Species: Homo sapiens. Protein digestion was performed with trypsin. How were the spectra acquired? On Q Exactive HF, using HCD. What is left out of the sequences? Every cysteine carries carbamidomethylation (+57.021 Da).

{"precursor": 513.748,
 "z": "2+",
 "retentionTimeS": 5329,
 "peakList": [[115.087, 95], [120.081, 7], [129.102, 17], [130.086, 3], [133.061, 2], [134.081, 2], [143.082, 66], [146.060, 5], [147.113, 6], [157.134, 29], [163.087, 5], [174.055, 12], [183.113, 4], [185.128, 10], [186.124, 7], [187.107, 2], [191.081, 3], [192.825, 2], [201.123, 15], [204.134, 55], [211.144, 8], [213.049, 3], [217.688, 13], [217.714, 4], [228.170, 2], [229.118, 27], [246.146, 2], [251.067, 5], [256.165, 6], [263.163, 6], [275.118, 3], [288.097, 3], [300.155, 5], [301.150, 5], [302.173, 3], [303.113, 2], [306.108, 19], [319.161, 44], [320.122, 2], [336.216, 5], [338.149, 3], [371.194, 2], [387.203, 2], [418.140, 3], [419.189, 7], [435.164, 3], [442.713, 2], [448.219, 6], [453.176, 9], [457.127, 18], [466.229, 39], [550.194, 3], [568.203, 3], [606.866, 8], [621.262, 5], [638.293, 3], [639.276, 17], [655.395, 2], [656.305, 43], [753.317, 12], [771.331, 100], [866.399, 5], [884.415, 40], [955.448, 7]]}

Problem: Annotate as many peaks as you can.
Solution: {"147.113": "y1", "204.134": "y2", "319.161": "y3", "466.229": "y4", "656.305": "y5", "771.331": "y6", "884.415": "y7", "442.713": "y7++", "955.448": "y8", "143.082": "b2", "256.165": "b3", "371.194": "b4", "129.102": "y1-H2O", "130.086": "y1-NH3", "186.124": "y2-H2O", "187.107": "y2-NH3", "301.150": "y3-H2O", "448.219": "y4-H2O", "638.293": "y5-H2O", "639.276": "y5-NH3", "753.317": "y6-H2O", "866.399": "y7-H2O", "115.087": "a2", "228.170": "a3", "157.134": "int AI-CO", "185.128": "int AI", "201.123": "int ID-CO", "229.118": "int ID", "300.155": "int AID", "306.108": "int DW[Trp->Kynurenin]", "320.122": "int FDG", "338.149": "int W[Trp->Kynurenin]F", "453.176": "int DW[Trp->Kynurenin]F", "568.203": "int DW[Trp->Kynurenin]FD", "120.081": "imm(F)"}

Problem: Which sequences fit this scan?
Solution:
- AAIDW[Trp->Kynurenin]FDGK 90%

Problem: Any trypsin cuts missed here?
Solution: Count: 0.